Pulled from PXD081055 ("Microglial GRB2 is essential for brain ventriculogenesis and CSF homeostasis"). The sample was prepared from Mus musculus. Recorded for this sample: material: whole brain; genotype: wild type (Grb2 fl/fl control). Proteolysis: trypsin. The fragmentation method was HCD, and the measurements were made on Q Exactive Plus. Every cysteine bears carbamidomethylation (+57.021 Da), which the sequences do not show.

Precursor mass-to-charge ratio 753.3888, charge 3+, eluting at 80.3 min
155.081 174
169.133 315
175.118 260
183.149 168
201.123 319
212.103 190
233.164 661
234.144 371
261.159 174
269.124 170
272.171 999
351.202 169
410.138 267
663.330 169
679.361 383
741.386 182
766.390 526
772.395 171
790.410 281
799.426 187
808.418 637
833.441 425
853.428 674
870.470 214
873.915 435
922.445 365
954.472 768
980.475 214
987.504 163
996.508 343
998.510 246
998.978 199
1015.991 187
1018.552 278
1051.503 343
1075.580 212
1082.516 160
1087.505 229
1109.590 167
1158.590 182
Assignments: 954.472 (y10), 853.428 (y9), 808.418 (b9), 766.390 (y8), 679.361 (y7), 234.144 (y2), 790.410 (b9-H2O), 1018.552 (b11), 1075.580 (b12), 155.081 (b2)
Suggested sequence: GPTGPPSTLPLGTQTSSGSSTLSK
Confidence: 90%
Mods: none; Precursor mass error: +0.4 ppm; Explained intensity: 34%; Bonds covered: 9 of 23; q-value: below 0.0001; Protein: Arf-GAP with SH3 domain, ANK repeat and PH domain-containing protein 1 (Asap1, Q9QWY8); Position in protein: 816-839; Taxon: Mus musculus; Precursor neutral mass: 2257.145 Da